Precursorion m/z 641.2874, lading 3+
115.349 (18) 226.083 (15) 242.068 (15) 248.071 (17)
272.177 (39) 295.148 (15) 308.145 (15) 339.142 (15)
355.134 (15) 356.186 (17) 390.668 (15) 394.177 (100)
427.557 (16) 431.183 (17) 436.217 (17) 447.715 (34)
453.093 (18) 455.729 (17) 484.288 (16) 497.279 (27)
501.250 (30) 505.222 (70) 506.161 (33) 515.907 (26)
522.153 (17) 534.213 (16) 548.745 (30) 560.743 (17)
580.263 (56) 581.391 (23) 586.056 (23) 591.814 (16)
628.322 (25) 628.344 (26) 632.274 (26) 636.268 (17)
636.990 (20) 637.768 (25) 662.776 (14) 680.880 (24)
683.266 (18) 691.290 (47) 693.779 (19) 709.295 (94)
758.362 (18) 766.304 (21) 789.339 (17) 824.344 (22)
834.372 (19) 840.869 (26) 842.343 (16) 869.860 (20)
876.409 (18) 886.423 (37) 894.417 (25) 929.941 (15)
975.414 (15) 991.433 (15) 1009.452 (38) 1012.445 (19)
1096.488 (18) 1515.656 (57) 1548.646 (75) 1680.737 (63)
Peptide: NQLQNNNSN[Deamidated]GKEWSC[Carbamidomethyl]K
Reliability: 99%
Modifications: deamidation on N9 and carbamidomethylation on C15; Molecular formula: C77H120N26O30S; Mass error: +1.0 ppm; Intensity explained: 40%; Cleavages seen: 8 of 15; Protein match: G1/S-specific cyclin CLN1 (CLN1, P20437); Residues: 217-232; Organism: Saccharomyces cerevisiae
Fragment assignments:
m/z 394.177: y3
m/z 709.295: y5
m/z 1548.646: y13-H2O
m/z 505.222: y8++
m/z 580.263: y4
m/z 691.290: y5-H2O
m/z 1009.452: y8
m/z 447.715: y7++
m/z 548.745: y9++
m/z 501.250: int GKEW
m/z 894.417: y7
m/z 1096.488: y9
m/z 876.409: y7-H2O
m/z 356.186: b3
m/z 226.083: b2-NH3
m/z 991.433: y8-H2O
m/z 662.776: y11++

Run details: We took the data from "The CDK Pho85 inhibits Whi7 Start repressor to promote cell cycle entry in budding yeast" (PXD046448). Origin (species): Saccharomyces cerevisiae. The sample: genotype: wild type. Protease used: trypsin.